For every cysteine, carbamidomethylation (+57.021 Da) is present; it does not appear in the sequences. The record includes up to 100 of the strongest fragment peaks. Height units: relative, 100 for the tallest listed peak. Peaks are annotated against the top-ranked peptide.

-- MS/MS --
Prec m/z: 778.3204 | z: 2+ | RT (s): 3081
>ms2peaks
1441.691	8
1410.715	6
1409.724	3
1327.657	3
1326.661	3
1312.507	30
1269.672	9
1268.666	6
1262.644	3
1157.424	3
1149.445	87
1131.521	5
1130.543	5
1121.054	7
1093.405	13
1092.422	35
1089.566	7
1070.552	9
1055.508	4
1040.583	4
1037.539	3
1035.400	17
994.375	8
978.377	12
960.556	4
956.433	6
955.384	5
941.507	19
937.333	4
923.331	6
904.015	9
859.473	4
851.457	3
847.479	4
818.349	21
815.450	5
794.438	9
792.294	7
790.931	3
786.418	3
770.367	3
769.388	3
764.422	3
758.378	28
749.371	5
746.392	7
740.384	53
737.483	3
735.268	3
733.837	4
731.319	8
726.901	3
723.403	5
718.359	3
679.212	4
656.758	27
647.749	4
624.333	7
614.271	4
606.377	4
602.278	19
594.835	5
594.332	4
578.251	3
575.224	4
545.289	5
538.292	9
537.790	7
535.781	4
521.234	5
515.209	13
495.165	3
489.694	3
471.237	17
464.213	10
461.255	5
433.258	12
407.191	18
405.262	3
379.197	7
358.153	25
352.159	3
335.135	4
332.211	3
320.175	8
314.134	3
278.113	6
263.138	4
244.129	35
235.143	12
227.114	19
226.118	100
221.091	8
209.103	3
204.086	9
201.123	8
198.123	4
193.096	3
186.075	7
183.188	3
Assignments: 227.114 y2 +AH; 358.153 y3 +M; 471.237 y4 +L; 602.278 y5 +M; 731.319 y6 +E; 818.349 y7 +S; 978.377 y8 +C; 489.694 y8++; 1035.400 y9 +G; 1092.422 y10 +G; 1149.445 y11 +G; 575.224 y11++; 1312.507 y12 +Y; 656.758 y12++; 244.129 b2 +[Carbamyl]-TV; 407.191 b3 +Y; 464.213 b4 +G; 521.234 b5 +G; 578.251 b6 +G; 209.103 y2-H2O; 647.749 y12-H2O++; 226.118 b2-H2O; 379.197 a3; 193.096 internal YG-CO; 221.091 internal YG; 235.143 internal VY-CO; 263.138 internal VY; 278.113 internal YGG; 335.135 internal YGGG
Likeliest peptide: [Carbamyl]-TVYGGGCSEMLMAH
ID confidence: high
Molecular formula: C63H98N18O22S3
Intensity explained: 54%
Backbone bonds with an ion: 11 of 13
Residues whose order the peaks leave open: T1-V2, A13-H14

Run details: Taxon: Homo sapiens. Sample conditions: strain: BT-474; material: cultured breast cancer cells; extract: full proteome, hydrophilic strong anion exchange fractionation; fraction: 15. Peptide fragmentation: HCD.